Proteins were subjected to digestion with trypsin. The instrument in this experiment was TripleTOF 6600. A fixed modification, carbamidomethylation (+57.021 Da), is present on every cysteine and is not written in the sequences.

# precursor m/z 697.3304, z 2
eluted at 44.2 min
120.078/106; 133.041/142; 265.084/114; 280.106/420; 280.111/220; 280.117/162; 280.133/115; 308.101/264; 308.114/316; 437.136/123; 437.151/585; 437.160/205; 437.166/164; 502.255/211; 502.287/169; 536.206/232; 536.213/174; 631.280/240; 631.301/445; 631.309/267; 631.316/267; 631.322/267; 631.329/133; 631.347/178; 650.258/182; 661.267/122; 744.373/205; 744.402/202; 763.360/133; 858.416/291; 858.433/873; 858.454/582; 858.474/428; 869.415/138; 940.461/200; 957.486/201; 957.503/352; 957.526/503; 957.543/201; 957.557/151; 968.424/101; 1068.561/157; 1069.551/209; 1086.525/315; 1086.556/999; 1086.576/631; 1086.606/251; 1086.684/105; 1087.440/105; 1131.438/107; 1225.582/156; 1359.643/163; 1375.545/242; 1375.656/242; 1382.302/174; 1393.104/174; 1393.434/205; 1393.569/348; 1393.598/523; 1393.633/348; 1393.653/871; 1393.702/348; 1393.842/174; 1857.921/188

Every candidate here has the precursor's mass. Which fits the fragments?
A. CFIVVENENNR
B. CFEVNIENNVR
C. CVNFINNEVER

B, i.e. CFEVNIENNVR.

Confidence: 0.99
Fragment matches: 120.078 imm(F) | 133.041 a1 | 280.111 a2 | 308.101 b2 | 437.151 b3 | 536.213 b4 | 631.316 y5 | 650.258 b5 | 744.402 y6 | 858.433 y7 | 957.503 y8 | 1068.561 y9-H2O | 1086.556 y9 | 1393.653 precursor